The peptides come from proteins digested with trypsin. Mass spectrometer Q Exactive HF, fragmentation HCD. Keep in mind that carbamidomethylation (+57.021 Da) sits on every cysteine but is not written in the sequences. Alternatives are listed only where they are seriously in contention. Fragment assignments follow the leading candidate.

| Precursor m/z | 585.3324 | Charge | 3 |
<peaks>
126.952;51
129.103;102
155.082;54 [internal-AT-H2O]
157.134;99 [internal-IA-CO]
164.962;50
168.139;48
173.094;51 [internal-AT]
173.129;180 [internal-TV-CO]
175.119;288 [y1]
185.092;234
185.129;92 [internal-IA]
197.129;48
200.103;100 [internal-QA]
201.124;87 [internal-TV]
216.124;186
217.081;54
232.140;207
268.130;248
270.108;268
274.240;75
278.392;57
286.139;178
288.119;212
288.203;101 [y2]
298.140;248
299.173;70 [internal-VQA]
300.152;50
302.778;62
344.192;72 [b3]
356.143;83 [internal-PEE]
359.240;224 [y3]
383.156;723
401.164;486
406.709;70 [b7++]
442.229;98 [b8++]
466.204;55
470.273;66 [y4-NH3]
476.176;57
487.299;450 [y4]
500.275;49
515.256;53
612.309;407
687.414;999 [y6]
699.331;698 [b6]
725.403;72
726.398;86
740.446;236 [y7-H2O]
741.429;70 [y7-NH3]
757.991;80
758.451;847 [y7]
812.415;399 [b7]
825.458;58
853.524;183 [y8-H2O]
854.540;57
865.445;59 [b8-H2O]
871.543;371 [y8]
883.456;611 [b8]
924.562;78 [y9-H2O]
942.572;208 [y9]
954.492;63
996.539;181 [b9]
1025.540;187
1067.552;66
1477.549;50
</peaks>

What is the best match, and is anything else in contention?
KNTPEEIALATVQALR (0.99)

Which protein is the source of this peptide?
Fructose-bisphosphate aldolase (Ald1, P07764), residues 242 to 257 (other genes whose proteins hold it: 3).

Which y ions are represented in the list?
y1, y2, y3, y4, y6, y7, y8 and y9.

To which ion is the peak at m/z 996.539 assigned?
Ion b9 is the peak at m/z 996.539: the first 9 residues (KNTPEEIAL), charge 1+.

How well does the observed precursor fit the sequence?
Computed m/z 585.3317, giving +1.1 ppm error.